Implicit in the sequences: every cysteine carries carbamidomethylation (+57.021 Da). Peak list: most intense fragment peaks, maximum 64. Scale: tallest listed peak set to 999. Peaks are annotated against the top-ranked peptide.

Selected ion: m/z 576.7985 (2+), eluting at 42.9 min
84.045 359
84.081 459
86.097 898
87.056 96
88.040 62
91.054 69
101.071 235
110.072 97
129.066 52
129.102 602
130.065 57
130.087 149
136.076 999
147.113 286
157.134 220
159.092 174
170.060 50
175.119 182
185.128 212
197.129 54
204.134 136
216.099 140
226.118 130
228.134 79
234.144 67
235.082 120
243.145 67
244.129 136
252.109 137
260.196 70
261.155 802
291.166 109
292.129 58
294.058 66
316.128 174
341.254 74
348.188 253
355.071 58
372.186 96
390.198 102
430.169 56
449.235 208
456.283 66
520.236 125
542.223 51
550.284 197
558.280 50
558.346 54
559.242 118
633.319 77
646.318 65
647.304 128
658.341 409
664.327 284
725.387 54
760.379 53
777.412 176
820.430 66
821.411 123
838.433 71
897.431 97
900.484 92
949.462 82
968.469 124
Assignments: 147.113 (y1 +K), 234.144 (y2 +S), 725.387 (y6), 897.431 (y8 +GD), 968.469 (y9 +A), 185.128 (b2 +LA), 129.102 (y1-H2O), 130.087 (y1-NH3), 157.134 (a2), 84.081 (immonium K-NH3), 86.097 (immonium L/I), 87.056 (immonium N), 88.040 (immonium D), 136.076 (immonium Y)
ID: LAAGDYNTLSK
Confidence: likely
Precursor neutral mass: 1151.582 Da

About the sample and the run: Sample source (organism): Segatella baroniae B14. Sample details: strain: B14; material: cells; medium: M2-B. Proteins were subjected to digestion with trypsin. Fragmentation by HCD; spectra measured on Q Exactive HF.